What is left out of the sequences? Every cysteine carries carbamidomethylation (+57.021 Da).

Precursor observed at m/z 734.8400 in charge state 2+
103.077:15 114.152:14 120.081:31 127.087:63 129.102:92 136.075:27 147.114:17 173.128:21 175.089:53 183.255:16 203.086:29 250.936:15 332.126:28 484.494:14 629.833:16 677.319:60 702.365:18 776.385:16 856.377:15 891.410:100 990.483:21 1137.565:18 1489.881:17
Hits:
  AMEFVDVTESNAR (high, 99%)
Modifications: none | Calculated mass: 1467.6664 Da | Precursor mass error: -0.6 ppm | Share of listed intensity explained: 50% | Measured neutral mass: 1467.665 Da | Order not fixed by the main ion series: A1-M2, T8-R13
Peak identities:
| m/z | ion |
|---|---|
| 677.319 | y6 |
| 776.385 | y7 |
| 891.410 | y8 |
| 990.483 | y9 |
| 1137.565 | y10 |
| 203.086 | b2 |
| 332.126 | b3 |
| 175.089 | a2 |
| 120.081 | immonium F |

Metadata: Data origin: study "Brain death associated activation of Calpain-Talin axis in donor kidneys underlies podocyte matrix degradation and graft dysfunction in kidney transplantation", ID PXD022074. This sample is of Homo sapiens origin. Conditions of this sample: run type: fraction series; material: kidney cortex biopsy, pooled; fraction: gel slice 20. Enzyme used for proteolysis: trypsin. The spectra were recorded on Q Exactive HF.